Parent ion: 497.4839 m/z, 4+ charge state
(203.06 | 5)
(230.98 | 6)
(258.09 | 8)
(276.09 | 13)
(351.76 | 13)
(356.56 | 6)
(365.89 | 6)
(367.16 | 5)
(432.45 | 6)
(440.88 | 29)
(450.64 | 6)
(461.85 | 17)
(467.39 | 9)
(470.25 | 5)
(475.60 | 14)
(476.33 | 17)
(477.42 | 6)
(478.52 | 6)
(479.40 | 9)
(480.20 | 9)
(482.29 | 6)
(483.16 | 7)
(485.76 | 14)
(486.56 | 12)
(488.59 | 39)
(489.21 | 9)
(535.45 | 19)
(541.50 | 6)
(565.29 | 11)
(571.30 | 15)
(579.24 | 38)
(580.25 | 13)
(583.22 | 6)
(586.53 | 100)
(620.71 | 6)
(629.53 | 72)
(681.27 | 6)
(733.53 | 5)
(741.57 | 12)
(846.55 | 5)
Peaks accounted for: y2 +EK 276.09; y9++ 535.45; y15+++ 586.53; b2 +TE 230.98; b6++ 365.89; y2-H2O 258.09; a2 203.06; y11++ or y16+++ 629.53
Candidates:
* TEERTLGMIENNHADEK (0.90)
Mods: none
Molecular formula: C80H131N25O32S
Theoretical neutral mass: 1985.9113 Da
Error: -2.4 ppm
Bond coverage: 4 of 16
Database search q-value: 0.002
Protein: Probable inactive metalloprotease YmfF (ymfF, O31764)
Residues: 226-242
Observed mass: 1985.906 Da
Stretches of unproven order: T1-E2, E3-L6, G7-M8, I9-D15, E16-K17

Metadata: Origin (species): Bacillus subtilis subsp. subtilis str. 168. Conditions of this sample: strain: 168 trp+; material: cells; extract: Lys-C digest; method: LTQ Orbitrap Elite, CID. Frag. method: CID. The fragment scans are low resolution (about ±0.5 m/z).